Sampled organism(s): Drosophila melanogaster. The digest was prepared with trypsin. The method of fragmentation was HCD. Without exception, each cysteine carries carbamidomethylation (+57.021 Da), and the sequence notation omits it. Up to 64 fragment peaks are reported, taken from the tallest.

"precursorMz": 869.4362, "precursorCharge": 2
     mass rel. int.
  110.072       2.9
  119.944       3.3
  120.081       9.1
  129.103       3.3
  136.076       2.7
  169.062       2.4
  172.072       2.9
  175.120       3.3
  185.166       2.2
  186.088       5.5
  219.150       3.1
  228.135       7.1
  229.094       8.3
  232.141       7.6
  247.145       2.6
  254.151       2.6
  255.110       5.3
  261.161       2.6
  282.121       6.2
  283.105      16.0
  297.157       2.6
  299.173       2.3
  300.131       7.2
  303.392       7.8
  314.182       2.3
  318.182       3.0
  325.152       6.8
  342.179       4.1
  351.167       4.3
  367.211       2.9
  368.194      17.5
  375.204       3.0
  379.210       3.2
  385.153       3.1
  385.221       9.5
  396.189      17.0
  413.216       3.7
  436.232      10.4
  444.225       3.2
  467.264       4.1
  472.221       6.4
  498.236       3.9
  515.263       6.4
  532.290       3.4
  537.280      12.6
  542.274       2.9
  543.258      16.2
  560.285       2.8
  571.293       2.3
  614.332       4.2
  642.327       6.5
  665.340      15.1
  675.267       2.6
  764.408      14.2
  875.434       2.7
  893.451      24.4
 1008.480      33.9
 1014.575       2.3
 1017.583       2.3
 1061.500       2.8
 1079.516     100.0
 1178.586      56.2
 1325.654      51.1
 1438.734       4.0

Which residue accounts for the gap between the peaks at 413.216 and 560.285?
The residue mass of phenylalanine (F) is 147.068, which matches the gap of 147.069.

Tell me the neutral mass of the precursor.
With 1.00728 as the proton mass, (m/z − 1.00728) × 2 = 1736.858 Da.

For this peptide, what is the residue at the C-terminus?
Arginine, i.e. R.

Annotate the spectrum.
mz,ion
175.12,y1 +R
232.14,y2 +G
379.21,y3 +F
436.23,y4 +G
537.28,y5 +T
665.34,y6 +Q
764.41,y7 +V
893.45,y8 +E
1008.48,y9 +D
1079.52,y10 +A
1178.59,y11 +V
1325.65,y12 +F
1438.73,y13 +L
186.09,b2 +AN
300.13,b4 +GG
413.22,b5 +L
560.29,b6 +F
875.43,y8-H2O
1061.50,y10-H2O
169.06,b2-NH3
282.12,b4-H2O
283.11,b4-NH3
396.19,b5-NH3
542.27,b6-H2O
543.26,b6-NH3
642.33,b7-NH3
385.22,a5
532.29,a6
172.07,int NG
219.15,int FV-CO
228.14,int VQ
229.09,int NGG
247.15,int FV
261.16,int LF
318.18,int GLF
342.18,int NGGL
375.20,int GGLF
120.08,immonium F

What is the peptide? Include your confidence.
ANGGLFVADEVQTGFGR
Est. probability: 95%

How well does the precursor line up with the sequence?
The calculated m/z comes out at 869.4314, for an error of +5.5 ppm.

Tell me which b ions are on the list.
b2, b4, b5 and b6.

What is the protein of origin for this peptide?
Alanine--glyoxylate aminotransferase 2, mitochondrial (Dmel\CG11241, A8E6R2), residues 308 to 324 (shared; other genes: 1).

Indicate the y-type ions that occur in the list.
y1, y2, y3, y4, y5, y6, y7, y8, y9, y10, y11, y12 and y13.